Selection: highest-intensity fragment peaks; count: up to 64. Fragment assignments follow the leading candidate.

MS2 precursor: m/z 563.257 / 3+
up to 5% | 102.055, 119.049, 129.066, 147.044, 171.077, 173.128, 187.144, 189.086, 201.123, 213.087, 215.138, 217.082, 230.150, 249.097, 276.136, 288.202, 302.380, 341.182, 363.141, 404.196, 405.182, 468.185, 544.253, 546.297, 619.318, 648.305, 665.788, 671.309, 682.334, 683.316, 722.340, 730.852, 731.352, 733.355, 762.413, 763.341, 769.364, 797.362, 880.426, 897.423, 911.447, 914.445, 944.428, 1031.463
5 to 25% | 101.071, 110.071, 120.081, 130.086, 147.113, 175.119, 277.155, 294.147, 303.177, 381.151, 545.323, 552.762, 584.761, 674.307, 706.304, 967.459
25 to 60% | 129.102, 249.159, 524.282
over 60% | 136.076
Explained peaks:
- 147.113: y1 +K
- 294.147: y2 +M(ox)
- 683.316: y5 +NFQ
- 797.362: y6 +N
- 944.428: y7 +F
- 1031.463: y8 +S
- 584.761: y9++ +H
- 706.304: y11++ +NE
- 277.155: b2 +YI
- 129.102: y1-H2O
- 130.086: y1-NH3
- 230.150: y2-CH4SO
- 276.136: y2-H2O
- 404.196: y3-H2O
- 405.182: y3-NH3
- 619.318: y5-CH4SO
- 733.355: y6-CH4SO
- 880.426: y7-CH4SO
- 967.459: y8-CH4SO
- 552.762: y9-CH4SO++
- 674.307: y11-CH4SO++
- 249.159: a2
- 363.141: int(NEH-H2O)
- 381.151: int(NEH)
- 468.185: int(NEHS)
- 101.071: immonium Q
- 102.055: immonium E
- 110.071: immonium H
- 120.081: immonium F
- 136.076: immonium Y
Possible peptides: {"YINEHSFNNFQM(ox)K": "firm"}
Elemental formula: C75H106N20O23S
Explained intensity: 67%
Cleavages seen: 8 of 12
Neutral mass: 1686.749 Da
Residues the ladder does not order: Y1-I2, N3-E4, N9-Q11

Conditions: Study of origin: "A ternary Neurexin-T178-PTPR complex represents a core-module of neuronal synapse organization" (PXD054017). Organisms in this study: Mus musculus and Rattus norvegicus. The sample: material: brain membrane fraction; treatment: none (input membranes); method: Q Exactive HF-X, HCD top25. The enzyme used for digestion was trypsin. Fragmentation: HCD.